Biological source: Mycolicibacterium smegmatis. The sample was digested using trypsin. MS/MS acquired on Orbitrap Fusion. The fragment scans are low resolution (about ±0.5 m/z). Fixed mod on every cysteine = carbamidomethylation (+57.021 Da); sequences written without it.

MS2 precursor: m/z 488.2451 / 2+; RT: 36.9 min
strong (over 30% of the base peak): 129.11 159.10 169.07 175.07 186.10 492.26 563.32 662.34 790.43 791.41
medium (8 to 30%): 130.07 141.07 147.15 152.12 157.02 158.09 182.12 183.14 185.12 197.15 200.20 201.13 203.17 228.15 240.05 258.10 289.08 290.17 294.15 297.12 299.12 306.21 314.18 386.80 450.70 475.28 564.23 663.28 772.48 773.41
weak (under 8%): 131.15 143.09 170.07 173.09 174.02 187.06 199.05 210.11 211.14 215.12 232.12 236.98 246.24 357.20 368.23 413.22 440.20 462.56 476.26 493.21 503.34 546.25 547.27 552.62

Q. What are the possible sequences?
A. GQQVAWMR
Confidence: 0.99

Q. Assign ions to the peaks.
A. imm. W (159.10), b2-NH3 (169.07), y1 (175.07), b2 (186.10), b3-NH3 (297.12), y2 (306.21), b3 (314.18), b4 (413.22), y3-NH3 (475.28), y3-NH3 M+1 (476.26), y3 (492.26), y3 M+1 (493.21), y4-NH3 (546.25), y4 (563.32), y4 M+1 (564.23), y5 (662.34), y5 M+1 (663.28), y6-NH3 or a7 (773.41), y6 (790.43), y6 M+1 (791.41)

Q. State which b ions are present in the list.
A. b2, b3 and b4.

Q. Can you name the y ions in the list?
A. y1, y2, y3, y4, y5 and y6.